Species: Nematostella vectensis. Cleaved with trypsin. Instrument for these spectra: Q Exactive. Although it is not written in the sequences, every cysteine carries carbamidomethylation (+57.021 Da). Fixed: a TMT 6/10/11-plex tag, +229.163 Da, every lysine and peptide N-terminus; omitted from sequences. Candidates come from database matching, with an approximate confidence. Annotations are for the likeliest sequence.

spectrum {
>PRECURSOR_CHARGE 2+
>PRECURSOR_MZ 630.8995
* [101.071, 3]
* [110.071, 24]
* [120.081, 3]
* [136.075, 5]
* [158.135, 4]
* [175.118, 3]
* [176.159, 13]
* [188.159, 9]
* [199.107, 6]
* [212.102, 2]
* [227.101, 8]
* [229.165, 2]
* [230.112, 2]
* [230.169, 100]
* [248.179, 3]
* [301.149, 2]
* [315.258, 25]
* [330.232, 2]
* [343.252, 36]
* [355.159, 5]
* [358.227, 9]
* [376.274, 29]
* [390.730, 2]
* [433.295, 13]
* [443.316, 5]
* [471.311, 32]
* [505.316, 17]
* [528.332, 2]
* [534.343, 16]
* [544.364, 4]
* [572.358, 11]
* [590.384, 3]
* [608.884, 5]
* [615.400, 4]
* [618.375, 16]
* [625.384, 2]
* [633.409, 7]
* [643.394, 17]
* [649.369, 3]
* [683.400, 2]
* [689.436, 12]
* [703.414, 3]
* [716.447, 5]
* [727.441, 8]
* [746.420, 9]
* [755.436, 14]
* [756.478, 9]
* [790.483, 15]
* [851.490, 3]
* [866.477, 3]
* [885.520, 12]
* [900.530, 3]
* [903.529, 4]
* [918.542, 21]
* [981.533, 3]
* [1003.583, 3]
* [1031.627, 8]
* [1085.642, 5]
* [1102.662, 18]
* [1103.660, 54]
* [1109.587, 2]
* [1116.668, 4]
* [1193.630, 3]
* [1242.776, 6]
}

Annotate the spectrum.
376.27 [y1] | 505.32 [y2] | 689.44 [y4] | 790.48 [y5] | 918.54 [y6] | 343.25 [b1] | 471.31 [b2] | 572.36 [b3] | 643.39 [b4] | 756.48 [b5] | 885.52 [b6] | 900.53 [y6-18] | 625.38 [b4-18] | 315.26 [a1] | 443.32 [a2] | 544.36 [a3] | 615.40 [a4] | 301.15 [int(QTA)] | 101.07 [imm(Q)] | 230.17 [cleaved tag]

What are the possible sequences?
IQTAIEK (firm)

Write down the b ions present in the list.
b1, b2, b3, b4, b5 and b6.